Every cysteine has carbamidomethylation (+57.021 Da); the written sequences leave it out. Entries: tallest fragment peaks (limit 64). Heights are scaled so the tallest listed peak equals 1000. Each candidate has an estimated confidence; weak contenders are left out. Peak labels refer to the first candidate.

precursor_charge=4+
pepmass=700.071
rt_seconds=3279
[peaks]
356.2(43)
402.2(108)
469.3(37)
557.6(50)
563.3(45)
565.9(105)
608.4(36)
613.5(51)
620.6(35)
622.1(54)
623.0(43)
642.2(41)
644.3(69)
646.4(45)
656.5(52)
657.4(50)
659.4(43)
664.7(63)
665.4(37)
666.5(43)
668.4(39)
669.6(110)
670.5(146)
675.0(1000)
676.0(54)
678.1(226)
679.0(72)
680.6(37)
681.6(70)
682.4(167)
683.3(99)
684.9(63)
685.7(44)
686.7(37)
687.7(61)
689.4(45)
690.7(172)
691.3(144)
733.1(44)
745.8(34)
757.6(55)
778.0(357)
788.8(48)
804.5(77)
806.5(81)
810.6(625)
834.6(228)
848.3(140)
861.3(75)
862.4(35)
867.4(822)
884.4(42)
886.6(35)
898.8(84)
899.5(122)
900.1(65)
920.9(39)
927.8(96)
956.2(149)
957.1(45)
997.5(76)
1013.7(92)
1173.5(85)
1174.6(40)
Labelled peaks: 867.4 [y23^3], 810.6 [y21^3], 778.0 [y13^2], 834.6 [y14^2], 956.2 [y17^2], 848.3 [y22^3], 565.9 [b11^2], 927.8 [y16^2], 1013.7 [y18^2], 1173.5 [b21-H2O^2], 898.8 [y15^2], 806.5 [y7], 644.3 [b6], 563.3 [y5]
What it could be:
1) TPGICDKDGGELYQRADDNEETVSK - 99%
Elemental formula: C114H181N33O47S | Calculated monoisotopic mass: 2796.2508 Da | Matched intensity: 41% | Bond coverage: 12 of 24 | Protein's organism: Bacillus subtilis | Precursor neutral mass: 2796.255 Da | Order not shown by the fragments: T1-P2, C5-D6, Y13-D18, N19-E20, E21-K25

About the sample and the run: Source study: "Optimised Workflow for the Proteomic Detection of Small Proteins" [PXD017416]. The sample is from Bacillus subtilis subsp. subtilis str. 168. Digestion protease: trypsin. Fragment ions were generated by CID. Fragments were measured at unit resolution, so match them within 0.5 m/z.